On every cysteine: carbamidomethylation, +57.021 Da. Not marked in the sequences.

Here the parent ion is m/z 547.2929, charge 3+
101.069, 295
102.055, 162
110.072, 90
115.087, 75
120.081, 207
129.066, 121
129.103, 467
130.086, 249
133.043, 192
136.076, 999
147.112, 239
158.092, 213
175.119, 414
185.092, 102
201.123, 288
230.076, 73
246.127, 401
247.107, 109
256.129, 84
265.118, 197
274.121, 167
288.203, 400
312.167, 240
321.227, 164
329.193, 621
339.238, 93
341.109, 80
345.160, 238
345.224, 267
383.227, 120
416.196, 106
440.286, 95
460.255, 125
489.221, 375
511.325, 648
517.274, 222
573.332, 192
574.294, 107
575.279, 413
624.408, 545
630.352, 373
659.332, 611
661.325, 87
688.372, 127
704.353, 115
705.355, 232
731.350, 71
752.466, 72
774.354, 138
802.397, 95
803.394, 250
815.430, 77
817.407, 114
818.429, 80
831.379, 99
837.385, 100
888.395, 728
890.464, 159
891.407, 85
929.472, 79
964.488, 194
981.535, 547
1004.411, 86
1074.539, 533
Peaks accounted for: y1+ 175.119, y3+ 329.193, y4+ 489.221, y6+ 659.332, y7+ 774.354, y8+ 831.379, y8++ 416.196, y9+ 888.395, b3+ 339.238, b4+ 440.286, b5+ 511.325, b6+ 624.408, b7+ 752.466, b10+ 981.535, y1-NH3+ 158.092, y3-NH3+ 312.167, b3-H2O+ 321.227, int(GGD) 230.076, int(PLTA) 383.227, immonium C(cam) 133.043
Candidate sequences:
#1 KPLTAIQGGDLGCPGR (prob. 99%)
PTMs: only the fixed ones
Formula: C69H118N22O22S
Monoisotopic mass: 1638.8512 Da
Share of listed intensity explained: 40%
Bonds covered: 11 of 15
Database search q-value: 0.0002
Neutral mass: 1638.857 Da

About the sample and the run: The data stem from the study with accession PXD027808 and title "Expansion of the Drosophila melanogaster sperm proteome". Origin (species): Drosophila melanogaster. Conditions of this sample: strain: w1118; material: sperm from seminal vesicles; time: 7 days old; medium: cornmeal medium. The enzyme used for digestion was trypsin. Instrument | Q Exactive.